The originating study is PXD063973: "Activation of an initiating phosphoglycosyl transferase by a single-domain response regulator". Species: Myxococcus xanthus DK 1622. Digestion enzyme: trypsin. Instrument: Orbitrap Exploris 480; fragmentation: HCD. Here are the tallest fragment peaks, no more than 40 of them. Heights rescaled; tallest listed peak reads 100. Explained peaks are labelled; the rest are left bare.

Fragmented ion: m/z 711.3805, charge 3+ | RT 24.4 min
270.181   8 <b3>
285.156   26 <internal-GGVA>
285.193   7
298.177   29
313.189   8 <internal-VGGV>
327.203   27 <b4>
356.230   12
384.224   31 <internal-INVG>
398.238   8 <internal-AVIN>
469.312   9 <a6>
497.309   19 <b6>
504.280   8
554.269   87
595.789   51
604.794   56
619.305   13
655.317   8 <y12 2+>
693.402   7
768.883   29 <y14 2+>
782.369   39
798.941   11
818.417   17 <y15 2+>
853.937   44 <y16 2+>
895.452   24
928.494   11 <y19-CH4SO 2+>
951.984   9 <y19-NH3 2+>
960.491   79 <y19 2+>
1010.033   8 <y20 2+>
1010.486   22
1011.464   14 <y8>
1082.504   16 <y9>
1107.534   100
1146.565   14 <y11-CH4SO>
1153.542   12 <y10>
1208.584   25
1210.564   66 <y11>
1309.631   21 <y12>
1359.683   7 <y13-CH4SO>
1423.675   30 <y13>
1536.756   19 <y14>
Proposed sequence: LVGGVAVINVGAATETEM(+15.99)KEK (confidence 0.99)
PTMs: oxidation on M18
Molecular formula: C91H158N24O32S
Calculated monoisotopic mass: 2131.1195 Da
Explained intensity: 52%
Bond coverage: 13 of 20
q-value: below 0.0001
Neutral mass: 2131.120 Da
Order not fixed by the main ion series: T14-K21